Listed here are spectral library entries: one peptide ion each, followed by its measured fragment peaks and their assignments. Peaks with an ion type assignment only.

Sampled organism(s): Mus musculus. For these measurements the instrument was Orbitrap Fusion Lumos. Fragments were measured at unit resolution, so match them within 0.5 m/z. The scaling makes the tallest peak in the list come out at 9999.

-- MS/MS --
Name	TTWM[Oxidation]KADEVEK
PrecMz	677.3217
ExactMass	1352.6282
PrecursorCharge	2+
129.13; 7714 "y1-H2O",
147.08; 3989 "y1",
159.10; 9999 "immonium W",
175.09; 2551 "a2",
203.15; 1598 "b2",
276.19; 3142 "y2",
371.22; 2229 "b3-H2O",
375.24; 1310 "y3",
576.42; 1083 "y9++",
672.32; 1362 "y6-H2O",
690.33; 2949 "y6",
691.30; 1134 "y6 isotope",
818.40; 3474 "y7",
819.42; 1225 "y7 isotope"
Match probability: 99%

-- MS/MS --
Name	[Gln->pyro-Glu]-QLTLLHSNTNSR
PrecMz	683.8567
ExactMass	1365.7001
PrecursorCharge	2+
175.14; 6044 "y1",
308.14; 1204 "b3-H2O",
326.16; 4257 "b3",
376.30; 1149 "y3",
408.33; 4772 "y7++",
411.20; 1328 "a4",
421.19; 1720 "b4-H2O",
439.28; 2605 "b4",
477.19; 1477 "y4",
591.21; 1632 "y5",
678.30; 9999 "y6",
679.29; 3025 "y6 isotope",
815.31; 9472 "y7",
816.25; 2149 "y7 isotope",
928.46; 2822 "y8",
929.47; 2085 "y8 isotope"
Match probability: 99%

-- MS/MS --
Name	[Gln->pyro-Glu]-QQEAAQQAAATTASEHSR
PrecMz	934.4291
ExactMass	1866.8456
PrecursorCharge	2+
175.13; 1030 "y1",
212.17; 886 "a2",
240.12; 7699 "b2",
262.17; 1091 "y2",
341.18; 761 "a3",
352.12; 1224 "b3-NH3",
369.16; 8608 "b3",
370.14; 1052 "b3 isotope",
382.15; 1953 "y3-NH3",
399.20; 3459 "y3",
400.22; 548 "y3 isotope",
422.10; 893 "b4-H2O",
423.13; 1126 "b4-NH3",
440.19; 9999 "b4",
441.20; 1677 "b4 isotope",
511.25; 4069 "b5",
512.21; 909 "b5 isotope",
528.25; 1000 "y4",
598.17; 858 "y5-NH3",
615.31; 1504 "y5",
616.27; 583 "y5 isotope",
639.29; 640 "b6",
670.47; 569 "y13-H2O++",
686.28; 1604 "y6",
767.29; 1037 "b7",
787.34; 2001 "y7",
838.37; 1629 "b8",
870.43; 732 "y8-H2O",
888.41; 3220 "y8",
889.37; 1036 "y8 isotope",
942.43; 671 "y9-NH3",
959.54; 4709 "y9",
960.40; 1418 "y9 isotope",
1030.51; 4743 "y10",
1031.49; 2243 "y10 isotope",
1084.56; 704 "y11-NH3",
1101.52; 5805 "y11",
1102.51; 3103 "y11 isotope",
1211.56; 763 "y12-H2O",
1212.60; 1365 "y12-NH3",
1213.67; 777 "y12-NH3 isotope",
1229.58; 3449 "y12",
1230.44; 1709 "y12 isotope",
1357.68; 1267 "y13",
1358.71; 875 "y13 isotope",
1428.65; 644 "y14"
Match probability: 99%